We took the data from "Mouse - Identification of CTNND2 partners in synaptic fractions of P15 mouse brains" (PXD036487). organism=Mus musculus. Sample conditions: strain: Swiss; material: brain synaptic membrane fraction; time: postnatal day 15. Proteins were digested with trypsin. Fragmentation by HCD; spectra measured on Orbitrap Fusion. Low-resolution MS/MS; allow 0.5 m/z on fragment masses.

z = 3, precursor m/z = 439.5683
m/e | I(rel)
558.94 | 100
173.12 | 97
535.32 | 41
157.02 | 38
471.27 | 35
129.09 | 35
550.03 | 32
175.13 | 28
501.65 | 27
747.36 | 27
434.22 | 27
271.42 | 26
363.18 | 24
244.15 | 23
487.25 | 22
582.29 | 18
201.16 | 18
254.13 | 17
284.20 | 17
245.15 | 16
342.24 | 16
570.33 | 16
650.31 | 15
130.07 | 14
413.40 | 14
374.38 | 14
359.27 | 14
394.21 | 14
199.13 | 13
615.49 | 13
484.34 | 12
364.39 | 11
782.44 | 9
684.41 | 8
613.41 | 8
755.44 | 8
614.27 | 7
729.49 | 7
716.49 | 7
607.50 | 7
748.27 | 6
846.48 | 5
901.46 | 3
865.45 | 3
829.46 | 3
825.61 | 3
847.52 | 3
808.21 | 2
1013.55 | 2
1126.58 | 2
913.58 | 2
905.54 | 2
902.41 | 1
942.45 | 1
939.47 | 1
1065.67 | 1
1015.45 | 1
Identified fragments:
558.94  y10^2
173.12  a2
535.32  y5
157.02  y1-18
471.27  b4
550.03  y10-18^2
175.13  y1
501.65  y9^2
747.36  y7
434.22  y4
363.18  y3
244.15  y2-18
201.16  b2
570.33  b5
650.31  y6
374.38  y7^2
615.49  y11^2
782.44  b7
748.27  y7 13C
846.48  y8
865.45  b8-18
829.46  y8-17
847.52  y8 13C
Sequence: SLNRVPDTATSR (0.99)
Modified residues: none
Molecular formula: C53H93N19O20
Bond coverage: 10 of 11
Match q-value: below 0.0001
Protein match: Neuron navigator 3 (Nav3, Q80TN7)
Residues: 853-864
Organism: Mus musculus
Neutral mass: 1315.683 Da